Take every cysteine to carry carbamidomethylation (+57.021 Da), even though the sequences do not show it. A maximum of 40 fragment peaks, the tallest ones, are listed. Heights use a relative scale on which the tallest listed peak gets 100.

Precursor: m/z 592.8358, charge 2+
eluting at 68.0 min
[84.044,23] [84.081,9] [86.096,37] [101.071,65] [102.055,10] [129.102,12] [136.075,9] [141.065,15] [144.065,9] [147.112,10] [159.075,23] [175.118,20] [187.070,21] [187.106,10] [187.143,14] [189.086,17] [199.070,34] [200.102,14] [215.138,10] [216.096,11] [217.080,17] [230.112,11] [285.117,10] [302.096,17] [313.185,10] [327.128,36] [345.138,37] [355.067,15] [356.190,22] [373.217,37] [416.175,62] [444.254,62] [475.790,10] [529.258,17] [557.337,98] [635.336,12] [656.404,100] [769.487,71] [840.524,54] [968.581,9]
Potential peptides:
  DTQALVLAPTR [very strong]
Calculated mass: 1183.6561 Da
Mass error: +0.8 ppm
Share of listed intensity explained: 80%
Annotated peaks: 84.044 imm(Q-NH3), 86.096 imm(L/I), 101.071 imm(Q), 175.118 y1, 189.086 a2, 199.070 b2-H2O, 200.102 internal QA, 217.080 b2, 230.112 internal TQ, 313.185 internal QAL, 327.128 b3-H2O, 345.138 b3, 356.190 y3-NH3, 373.217 y3, 416.175 b4, 444.254 y4, 475.790 y9-H2O++, 529.258 b5, 557.337 y5, 656.404 y6, 769.487 y7, 840.524 y8, 968.581 y9

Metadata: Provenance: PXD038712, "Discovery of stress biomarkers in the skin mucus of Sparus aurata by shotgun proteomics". The sample originates from Sparus aurata. The proteins were cleaved with trypsin. MS used: Q Exactive.